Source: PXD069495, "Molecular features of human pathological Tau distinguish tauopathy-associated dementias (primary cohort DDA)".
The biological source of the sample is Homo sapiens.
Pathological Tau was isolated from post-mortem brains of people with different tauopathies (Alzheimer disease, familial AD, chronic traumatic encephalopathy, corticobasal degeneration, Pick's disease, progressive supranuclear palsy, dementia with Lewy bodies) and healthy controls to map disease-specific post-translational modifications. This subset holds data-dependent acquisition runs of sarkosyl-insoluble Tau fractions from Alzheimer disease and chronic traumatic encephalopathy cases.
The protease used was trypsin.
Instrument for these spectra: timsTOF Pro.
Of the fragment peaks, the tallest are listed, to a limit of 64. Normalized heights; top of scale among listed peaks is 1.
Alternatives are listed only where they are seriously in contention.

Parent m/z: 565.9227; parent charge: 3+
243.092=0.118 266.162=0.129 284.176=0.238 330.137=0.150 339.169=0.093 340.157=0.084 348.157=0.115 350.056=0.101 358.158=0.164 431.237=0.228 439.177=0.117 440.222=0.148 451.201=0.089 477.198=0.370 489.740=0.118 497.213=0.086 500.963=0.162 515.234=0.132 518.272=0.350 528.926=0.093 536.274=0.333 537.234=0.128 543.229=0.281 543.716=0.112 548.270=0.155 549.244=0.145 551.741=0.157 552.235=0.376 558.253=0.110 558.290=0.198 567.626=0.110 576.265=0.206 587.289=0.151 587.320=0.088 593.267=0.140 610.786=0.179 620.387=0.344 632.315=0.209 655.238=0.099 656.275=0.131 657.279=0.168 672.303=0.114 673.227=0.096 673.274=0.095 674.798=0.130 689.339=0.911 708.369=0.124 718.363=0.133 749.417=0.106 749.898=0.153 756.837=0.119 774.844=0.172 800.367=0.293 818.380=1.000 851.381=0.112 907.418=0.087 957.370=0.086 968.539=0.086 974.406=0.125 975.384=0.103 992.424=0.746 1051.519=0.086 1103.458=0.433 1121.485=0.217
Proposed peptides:
1. FAEEVQC(pam)EGNSFHK (very high)
Formula: C73H106N20O25S
Precursor mass error: +6.1 ppm
Matched intensity: 54%
Cleavages seen: 11 of 13
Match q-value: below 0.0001
Protein match: Cysteine and glycine-rich protein 1 (CSRP1, P21291)
Termini: one end was not made by the enzyme
Order not fixed by the main ion series: A2-E3, H13-K14
What each peak is:
243.092=0.118(none) 266.162=0.129(y2-H2O) 284.176=0.238(y2) 330.137=0.150(none) 339.169=0.093(none) 340.157=0.084(none) 348.157=0.115(b3) 350.056=0.101(none) 358.158=0.164(none) 431.237=0.228(y3) 439.177=0.117(none) 440.222=0.148(none) 451.201=0.089(none) 477.198=0.370(b4) 489.740=0.118(none) 497.213=0.086(none) 500.963=0.162(none) 515.234=0.132(none) 518.272=0.350(y4) 528.926=0.093(none) 536.274=0.333(none) 537.234=0.128(none) 543.229=0.281(none) 543.716=0.112(none) 548.270=0.155(a5) 549.244=0.145(none) 551.741=0.157(y9-H2O^2+) 552.235=0.376(y9-NH3^2+) 558.253=0.110(b5-H2O) 558.290=0.198(none) 567.626=0.110(none) 576.265=0.206(b5) 587.289=0.151(none) 587.320=0.088(none) 593.267=0.140(none) 610.786=0.179(none) 620.387=0.344(none) 632.315=0.209(y5) 655.238=0.099(none) 656.275=0.131(none) 657.279=0.168(none) 672.303=0.114(y6-NH3) 673.227=0.096(none) 673.274=0.095(none) 674.798=0.130(y11^2+) 689.339=0.911(y6) 708.369=0.124(none) 718.363=0.133(none) 749.417=0.106(none) 749.898=0.153(none) 756.837=0.119(none) 774.844=0.172(y13^2+) 800.367=0.293(y7-H2O) 818.380=1.000(y7) 851.381=0.112(none) 907.418=0.087(none) 957.370=0.086(none) 968.539=0.086(none) 974.406=0.125(y8-H2O) 975.384=0.103(y8-NH3) 992.424=0.746(y8) 1051.519=0.086(none) 1103.458=0.433(y9-NH3) 1121.485=0.217(none)